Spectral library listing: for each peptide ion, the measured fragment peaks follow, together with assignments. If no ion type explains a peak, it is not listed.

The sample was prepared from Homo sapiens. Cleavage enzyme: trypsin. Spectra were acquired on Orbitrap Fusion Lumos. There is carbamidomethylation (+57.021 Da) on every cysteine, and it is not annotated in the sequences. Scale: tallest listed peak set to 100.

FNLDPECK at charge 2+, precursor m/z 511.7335
102.055;6 imm E,
120.080;85 imm F,
129.102;24 y1-H2O,
130.086;9 y1-NH3,
147.112;14 y1,
245.092;19 b2-NH3,
262.118;39 b2,
307.144;32 y2,
533.239;100 y4,
648.261;13 y5,
761.346;20 y6,
875.394;11 y7
Probability: 99%